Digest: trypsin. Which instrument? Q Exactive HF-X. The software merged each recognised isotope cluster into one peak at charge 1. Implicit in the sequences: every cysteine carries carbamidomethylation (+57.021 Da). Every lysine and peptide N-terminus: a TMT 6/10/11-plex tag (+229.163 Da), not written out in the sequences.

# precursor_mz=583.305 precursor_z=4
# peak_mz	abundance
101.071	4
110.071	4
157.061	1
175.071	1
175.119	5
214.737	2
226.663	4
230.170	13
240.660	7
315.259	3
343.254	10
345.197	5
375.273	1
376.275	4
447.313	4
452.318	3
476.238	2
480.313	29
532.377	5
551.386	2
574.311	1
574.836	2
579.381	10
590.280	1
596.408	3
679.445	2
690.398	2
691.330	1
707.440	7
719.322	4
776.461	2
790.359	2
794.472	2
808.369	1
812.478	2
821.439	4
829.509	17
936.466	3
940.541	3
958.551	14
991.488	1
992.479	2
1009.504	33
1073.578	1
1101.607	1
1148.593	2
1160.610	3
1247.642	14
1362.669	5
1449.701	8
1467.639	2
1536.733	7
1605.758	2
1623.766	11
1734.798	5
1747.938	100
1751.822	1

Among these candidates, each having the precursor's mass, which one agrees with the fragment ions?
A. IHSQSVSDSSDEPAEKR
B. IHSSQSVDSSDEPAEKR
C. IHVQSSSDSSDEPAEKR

C, sequence IHVQSSSDSSDEPAEKR. Series b and y, matched ions: 12 for A, 11 for B and 18 for C.

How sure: very strong
Interpreted peaks: [(480.313, "b2"), (829.509, "y5"), (1247.642, "y9"), (958.551, "y6"), (230.170, "intact tag"), (1623.766, "y13"), (343.254, "b1"), (579.381, "b3"), (1449.701, "y11"), (707.440, "b4"), (1536.733, "y12"), (240.660, "b2++"), (1362.669, "y10"), (175.119, "y1"), (532.377, "y2"), (1734.798, "y14-NH3"), (110.071, "imm H"), (101.071, "imm Q"), (940.541, "y6-H2O"), (315.259, "a1"), (1160.610, "y8"), (452.318, "a2"), (776.461, "b5-H2O"), (679.445, "a4"), (1605.758, "y13-H2O"), (551.386, "a3"), (794.472, "b5"), (812.478, "y5-NH3"), (1073.578, "y7"), (175.071, "int SS"), (1751.822, "y14"), (157.061, "int SS-H2O")]